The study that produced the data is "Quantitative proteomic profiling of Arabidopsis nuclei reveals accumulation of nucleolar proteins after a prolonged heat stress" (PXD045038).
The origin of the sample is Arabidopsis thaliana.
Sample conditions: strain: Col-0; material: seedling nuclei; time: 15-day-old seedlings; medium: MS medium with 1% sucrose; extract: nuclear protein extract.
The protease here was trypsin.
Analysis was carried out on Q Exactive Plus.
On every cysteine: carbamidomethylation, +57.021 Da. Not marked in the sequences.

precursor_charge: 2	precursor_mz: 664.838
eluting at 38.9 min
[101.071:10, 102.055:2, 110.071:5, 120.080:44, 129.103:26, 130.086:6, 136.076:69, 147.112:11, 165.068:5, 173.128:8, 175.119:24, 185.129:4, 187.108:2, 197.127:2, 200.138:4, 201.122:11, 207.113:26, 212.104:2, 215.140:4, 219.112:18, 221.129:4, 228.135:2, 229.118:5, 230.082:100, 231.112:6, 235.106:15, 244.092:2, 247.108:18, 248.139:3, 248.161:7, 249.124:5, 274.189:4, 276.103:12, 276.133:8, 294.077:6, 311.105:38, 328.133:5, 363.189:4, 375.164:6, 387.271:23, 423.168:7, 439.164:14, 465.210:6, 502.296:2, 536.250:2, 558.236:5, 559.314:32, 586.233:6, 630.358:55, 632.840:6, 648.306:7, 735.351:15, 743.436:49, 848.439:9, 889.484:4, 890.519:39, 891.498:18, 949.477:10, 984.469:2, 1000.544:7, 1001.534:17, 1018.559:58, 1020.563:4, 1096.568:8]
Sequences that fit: {"YM(+15.99)QFLAGDLVR": 0.99}
Formula: C60H93N15O17S; Cleavages seen: 9 of 10; Neutral mass: 1327.661 Da; Residues the ladder does not order: Y1-M2
Annotated peaks:
* 101.071 = imm(Q)
* 120.080 = imm(F)
* 136.076 = imm(Y)
* 175.119 = y(1)
* 185.129 = internal LA
* 201.122 = internal DL-CO
* 229.118 = internal DL
* 244.092 = internal AGD
* 247.108 = b(2)-CH4SO
* 248.139 = internal QF-CO
* 274.189 = y(2)
* 276.103 = internal M(+15.99)Q
* 276.133 = internal QF
* 311.105 = b(2)
* 375.164 = b(3)-CH4SO
* 387.271 = y(3)
* 423.168 = internal M(+15.99)QF
* 439.164 = b(3)
* 502.296 = y(4)
* 536.250 = internal M(+15.99)QFL
* 558.236 = a(4)
* 559.314 = y(5)
* 586.233 = b(4)
* 630.358 = y(6)
* 632.840 = prec-CH4SO++
* 743.436 = y(7)
* 890.519 = y(8)
* 1000.544 = y(9)-H2O
* 1001.534 = y(9)-NH3
* 1018.559 = y(9)
Likely interfering peptide: SFFTISGEVDTK, charge 2, m/z 665.83; its peaks: y(1) 147.112, b(2) 235.106, y(2) 248.161, y(3) 363.189, y(7) 735.351, y(8) 848.439, y(9) 949.477